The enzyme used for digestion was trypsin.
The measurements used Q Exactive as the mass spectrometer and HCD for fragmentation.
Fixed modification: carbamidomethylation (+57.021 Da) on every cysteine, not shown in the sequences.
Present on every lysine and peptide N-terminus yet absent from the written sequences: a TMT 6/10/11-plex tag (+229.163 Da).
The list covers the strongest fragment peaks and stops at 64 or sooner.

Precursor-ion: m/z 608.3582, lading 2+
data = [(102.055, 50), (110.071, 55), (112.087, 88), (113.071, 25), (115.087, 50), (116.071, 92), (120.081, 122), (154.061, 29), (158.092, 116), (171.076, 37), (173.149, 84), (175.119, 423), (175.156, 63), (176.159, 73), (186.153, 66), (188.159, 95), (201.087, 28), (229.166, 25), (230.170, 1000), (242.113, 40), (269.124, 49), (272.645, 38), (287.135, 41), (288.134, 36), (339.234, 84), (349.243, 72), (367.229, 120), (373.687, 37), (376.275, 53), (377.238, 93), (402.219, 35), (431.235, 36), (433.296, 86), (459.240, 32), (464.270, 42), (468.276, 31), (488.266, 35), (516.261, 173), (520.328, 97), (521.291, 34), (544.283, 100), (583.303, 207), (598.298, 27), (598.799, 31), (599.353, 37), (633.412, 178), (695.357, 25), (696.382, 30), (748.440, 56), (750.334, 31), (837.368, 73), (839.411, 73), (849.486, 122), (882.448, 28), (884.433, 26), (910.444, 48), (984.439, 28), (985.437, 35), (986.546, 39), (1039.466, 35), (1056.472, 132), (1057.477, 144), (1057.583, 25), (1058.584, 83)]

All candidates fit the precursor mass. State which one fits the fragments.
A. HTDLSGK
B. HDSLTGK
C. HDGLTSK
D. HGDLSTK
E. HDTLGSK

A (HTDLSGK). Tally of matched b and y ions: 10 for A, 4 for B, 3 for C, 3 for D and 7 for E.

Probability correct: 99%
Peak annotations:
110.07	imm H
230.17	cleaved tag
339.23	a(1)
367.23	b(1)
376.28	y(1)
433.30	y(2)
468.28	b(2)
520.33	y(3)
583.30	b(3)
599.35	prec-H2O²⁺
633.41	y(4)
696.38	b(4)
748.44	y(5)
849.49	y(6)